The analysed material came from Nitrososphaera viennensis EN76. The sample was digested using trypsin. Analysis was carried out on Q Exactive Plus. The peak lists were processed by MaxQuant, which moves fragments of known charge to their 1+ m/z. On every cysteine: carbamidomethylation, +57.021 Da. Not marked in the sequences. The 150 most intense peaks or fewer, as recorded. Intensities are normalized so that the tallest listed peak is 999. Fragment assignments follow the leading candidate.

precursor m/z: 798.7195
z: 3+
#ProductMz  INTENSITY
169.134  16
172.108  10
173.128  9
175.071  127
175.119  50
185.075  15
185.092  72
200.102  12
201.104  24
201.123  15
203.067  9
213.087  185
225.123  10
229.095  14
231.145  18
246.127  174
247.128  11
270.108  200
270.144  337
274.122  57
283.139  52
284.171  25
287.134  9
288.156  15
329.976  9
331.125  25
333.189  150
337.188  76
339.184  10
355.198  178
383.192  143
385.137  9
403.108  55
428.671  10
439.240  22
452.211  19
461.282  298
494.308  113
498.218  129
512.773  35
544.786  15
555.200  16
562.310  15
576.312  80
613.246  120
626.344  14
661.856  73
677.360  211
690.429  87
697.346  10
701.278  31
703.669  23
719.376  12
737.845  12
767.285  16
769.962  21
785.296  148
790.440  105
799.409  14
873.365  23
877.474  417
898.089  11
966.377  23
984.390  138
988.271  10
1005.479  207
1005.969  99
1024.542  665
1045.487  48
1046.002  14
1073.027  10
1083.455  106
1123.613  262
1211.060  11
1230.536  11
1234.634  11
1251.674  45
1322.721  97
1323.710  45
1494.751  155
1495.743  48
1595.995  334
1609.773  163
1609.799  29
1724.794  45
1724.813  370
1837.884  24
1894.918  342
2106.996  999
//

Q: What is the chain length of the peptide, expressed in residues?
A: Its length is 23 residues.

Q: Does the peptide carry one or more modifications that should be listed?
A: No, nothing to report.

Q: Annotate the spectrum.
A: 175.12 = y1 +R, 333.19 = y3 +GT, 461.28 = y4 +K, 231.15 = y4^2, 576.31 = y5 +D, 677.36 = y6 +T, 339.18 = y6^2, 790.44 = y7 +L, 877.47 = y8 +S, 439.24 = y8^2, 1024.54 = y9 +F, 512.77 = y9^2, 1123.61 = y10 +V, 562.31 = y10^2, 1251.67 = y11 +Q, 626.34 = y11^2, 1322.72 = y12 +A, 661.86 = y12^2, 719.38 = y13^2 +D, 1494.75 = y14 +G, 1609.77 = y15 +D, 1724.81 = y16 +D, 1837.88 = y17 +I, 1894.92 = y18 +G, 1005.48 = y19^2 +D, 2107.00 = y20 +P, 175.07 = b2 +SS, 288.16 = b3 +L, 1234.63 = y11-17, 1045.49 = y20-17^2, 270.14 = b3-18, 172.11 = int. AQ-28, 173.13 = int. SL-28, 185.09 = int. PD-28, 200.10 = int. AQ, 201.12 = int. SL, 213.09 = int. PD, 270.11 = int. PDG, 383.19 = int. LPDG, 403.11 = int. DDGD, 498.22 = int. PDGID, 613.25 = int. PDGIDD, 1495.74 = y14 isotope

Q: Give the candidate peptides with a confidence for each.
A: SSLPDGIDDGDAQVFSLTDKGTR
How sure: 0.99

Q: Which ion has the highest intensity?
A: What appears at m/z 2106.996 is y20, namely the last 20 residues (PDGIDDGDAQVFSLTDKGTR), charge 1+.

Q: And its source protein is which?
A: Uncharacterized protein (NVIE_006620, A0A060HNV3), residues 67 to 89.

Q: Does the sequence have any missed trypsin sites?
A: The chain stayed uncut after K20, which makes 1.

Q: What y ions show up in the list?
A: y1, y3, y4, y5, y6, y7, y8, y9, y10, y11, y12, y13, y14, y15, y16, y17, y18, y19 and y20.